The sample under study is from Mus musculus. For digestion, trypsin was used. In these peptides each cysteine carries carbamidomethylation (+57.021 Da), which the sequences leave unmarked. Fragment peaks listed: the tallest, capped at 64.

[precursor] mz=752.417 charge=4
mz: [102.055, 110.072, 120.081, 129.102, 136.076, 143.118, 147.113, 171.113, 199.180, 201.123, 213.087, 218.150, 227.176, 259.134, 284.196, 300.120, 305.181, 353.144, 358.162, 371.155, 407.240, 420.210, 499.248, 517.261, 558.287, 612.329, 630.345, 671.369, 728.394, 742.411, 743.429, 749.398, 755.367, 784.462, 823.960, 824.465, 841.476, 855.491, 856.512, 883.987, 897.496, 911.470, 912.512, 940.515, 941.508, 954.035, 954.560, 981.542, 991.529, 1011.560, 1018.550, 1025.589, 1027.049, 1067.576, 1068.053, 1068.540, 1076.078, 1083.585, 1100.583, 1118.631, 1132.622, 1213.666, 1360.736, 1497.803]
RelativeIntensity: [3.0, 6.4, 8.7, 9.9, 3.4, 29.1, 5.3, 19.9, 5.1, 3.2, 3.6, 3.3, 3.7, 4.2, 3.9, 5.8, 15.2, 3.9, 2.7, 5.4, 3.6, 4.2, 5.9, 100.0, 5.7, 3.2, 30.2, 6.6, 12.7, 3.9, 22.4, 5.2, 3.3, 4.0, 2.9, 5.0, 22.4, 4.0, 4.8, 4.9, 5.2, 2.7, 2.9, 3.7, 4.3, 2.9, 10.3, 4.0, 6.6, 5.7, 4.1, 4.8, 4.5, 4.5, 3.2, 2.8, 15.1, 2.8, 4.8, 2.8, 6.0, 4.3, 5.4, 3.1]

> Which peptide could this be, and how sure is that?
AVISNKDILATNGVIHFIDELLIPDSAK, 0.99

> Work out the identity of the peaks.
{"y1 +K": 147.113, "y2 +A": 218.150, "y3 +S": 305.181, "y4 +D": 420.210, "y5 +P": 517.261, "y5^2+": 259.134, "y6 +I": 630.345, "y7 +L": 743.429, "y8 +L": 856.512, "y10 +DE": 1100.583, "y11 +I": 1213.666, "y12 +F": 1360.736, "y13 +H": 1497.803, "y13^2+": 749.398, "y16^2+ +GVI": 883.987, "y18^2+ +TN": 991.529, "y19^2+ +A": 1027.049, "y20^2+ +L": 1083.585, "b2 +AV": 171.113, "b3 +I": 284.196, "b7": 728.394, "b8 +I": 841.476, "b9 +L": 954.560, "b10 +A": 1025.589, "b16^2+": 823.960, "b17^2+ +F": 897.496, "b18^2+ +I": 954.035, "b19^2+ +D": 1011.560, "b20^2+ +E": 1076.078, "b21^2+ +L": 1132.622, "y1-H2O": 129.102, "y2-NH3": 201.123, "y5-H2O": 499.248, "y6-H2O": 612.329, "a2": 143.118, "int(IL-CO)": 199.180, "int(PD)": 213.087, "int(IL)": 227.176, "int(PDS)": 300.120, "int(IDE)": 358.162, "int(PDSA)": 371.155, "int(GVIH)": 407.240, "immonium E": 102.055, "immonium H": 110.072, "immonium F": 120.081, "b16^2+ isotope": 824.465}

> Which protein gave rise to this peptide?
Transforming growth factor-beta-induced protein ig-h3 (Tgfbi, P82198), residues 350 to 377.

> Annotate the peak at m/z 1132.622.
Peak m/z 1132.622 -> b21^2+: the first 21 residues (AVISNKDILATNGVIHFIDEL), charge 2+.

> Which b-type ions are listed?
b2, b3, b7, b8, b9, b10, b16, b17, b18, b19, b20 and b21.

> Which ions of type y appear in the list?
y1, y2, y3, y4, y5, y6, y7, y8, y10, y11, y12, y13, y16, y18, y19 and y20.